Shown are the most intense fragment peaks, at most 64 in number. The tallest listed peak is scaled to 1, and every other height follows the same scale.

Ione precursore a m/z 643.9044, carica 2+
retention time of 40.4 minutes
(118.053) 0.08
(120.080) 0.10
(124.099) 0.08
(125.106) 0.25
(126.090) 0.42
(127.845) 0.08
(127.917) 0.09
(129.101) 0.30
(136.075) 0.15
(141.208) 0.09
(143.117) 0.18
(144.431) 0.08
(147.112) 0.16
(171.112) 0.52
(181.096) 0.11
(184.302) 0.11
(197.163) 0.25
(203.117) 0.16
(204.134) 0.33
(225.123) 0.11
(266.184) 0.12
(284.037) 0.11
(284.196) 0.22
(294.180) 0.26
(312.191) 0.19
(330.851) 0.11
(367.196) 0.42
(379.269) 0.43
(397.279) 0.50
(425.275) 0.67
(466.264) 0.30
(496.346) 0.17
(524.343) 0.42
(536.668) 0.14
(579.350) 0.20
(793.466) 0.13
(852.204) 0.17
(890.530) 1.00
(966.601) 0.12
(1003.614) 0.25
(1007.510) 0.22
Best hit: (ac)-KLIPTLLVYGK - highly likely
Modifications: acetylation on the N-terminus | Molecular formula: C63H107N13O15 | Theoretical neutral mass: 1285.8010 Da | Matched intensity: 68% | Observed mass: 1285.794 Da | Stretches of unproven order: P4-L6
What each peak is: 890.530 -> y8, 425.275 -> int(LIPT), 171.112 -> b1, 397.279 -> b3, 379.269 -> b3-H2O, 367.196 -> y3, 524.343 -> int(PTLLV), 204.134 -> y2, 129.101 -> y1-H2O, 466.264 -> y4, 294.180 -> int(IPT-H2O), 1003.614 -> y9, 284.196 -> b2, 579.350 -> y5, 312.191 -> int(IPT), 143.117 -> a1, 147.112 -> y1, 136.075 -> immonium Y, 266.184 -> b2-H2O

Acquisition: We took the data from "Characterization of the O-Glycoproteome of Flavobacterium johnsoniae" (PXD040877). Sample origin: Flavobacterium johnsoniae UW101. Sample conditions: strain: UW101; material: soluble fraction; extract: SDS-PAGE gel bands, trypsin digest. The proteins underwent trypsin digestion. For these measurements the instrument was Orbitrap Fusion Lumos.